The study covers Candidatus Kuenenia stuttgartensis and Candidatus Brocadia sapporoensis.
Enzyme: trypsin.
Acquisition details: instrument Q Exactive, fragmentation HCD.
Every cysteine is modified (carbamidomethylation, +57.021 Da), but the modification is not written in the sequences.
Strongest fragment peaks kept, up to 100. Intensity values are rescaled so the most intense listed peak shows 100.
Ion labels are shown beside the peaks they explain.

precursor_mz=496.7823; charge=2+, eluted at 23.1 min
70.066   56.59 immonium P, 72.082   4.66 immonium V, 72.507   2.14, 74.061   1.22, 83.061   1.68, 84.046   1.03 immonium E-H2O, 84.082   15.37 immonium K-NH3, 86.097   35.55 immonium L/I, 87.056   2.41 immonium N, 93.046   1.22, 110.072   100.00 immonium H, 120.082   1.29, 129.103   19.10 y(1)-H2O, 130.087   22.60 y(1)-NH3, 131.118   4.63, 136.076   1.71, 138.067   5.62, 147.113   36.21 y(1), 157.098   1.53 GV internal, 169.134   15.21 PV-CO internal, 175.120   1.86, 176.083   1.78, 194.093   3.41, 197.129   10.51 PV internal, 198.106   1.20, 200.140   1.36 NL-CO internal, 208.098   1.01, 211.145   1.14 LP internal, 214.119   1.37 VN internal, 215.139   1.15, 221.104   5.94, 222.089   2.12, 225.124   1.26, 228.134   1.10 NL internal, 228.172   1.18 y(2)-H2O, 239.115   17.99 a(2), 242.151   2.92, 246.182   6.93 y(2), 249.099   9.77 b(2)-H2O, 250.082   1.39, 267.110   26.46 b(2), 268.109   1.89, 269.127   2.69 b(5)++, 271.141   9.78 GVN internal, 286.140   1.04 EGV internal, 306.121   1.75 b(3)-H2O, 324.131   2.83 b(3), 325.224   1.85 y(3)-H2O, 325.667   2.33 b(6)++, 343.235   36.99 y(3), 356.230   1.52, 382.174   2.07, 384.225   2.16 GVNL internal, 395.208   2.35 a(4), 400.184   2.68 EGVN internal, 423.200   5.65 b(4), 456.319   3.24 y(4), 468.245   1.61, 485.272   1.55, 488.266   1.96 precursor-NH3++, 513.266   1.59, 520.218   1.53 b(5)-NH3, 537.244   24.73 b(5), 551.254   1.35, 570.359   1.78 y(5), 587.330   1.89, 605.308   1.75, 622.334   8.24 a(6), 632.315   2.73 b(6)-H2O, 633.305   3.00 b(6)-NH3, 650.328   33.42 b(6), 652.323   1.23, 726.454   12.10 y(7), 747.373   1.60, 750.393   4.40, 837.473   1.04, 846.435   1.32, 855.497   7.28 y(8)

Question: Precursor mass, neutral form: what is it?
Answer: 991.550 Da [(m/z − 1.00728) × 2].

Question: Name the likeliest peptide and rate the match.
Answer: HEGVNLPVK
Certainty: 99%

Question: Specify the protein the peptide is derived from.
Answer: Cytochrome c (kuste4313, Q1Q4Z1, Kuenenia stuttgartiensis), residues 60 to 68 (shared; other genes: 2).

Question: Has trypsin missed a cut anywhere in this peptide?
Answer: No missed cleavages.

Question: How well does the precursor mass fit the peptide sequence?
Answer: From the calculated m/z, 496.7798, an error of +5.0 ppm follows.

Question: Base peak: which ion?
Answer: Peak at m/z 110.072, assigned immonium H: the immonium ion of histidine.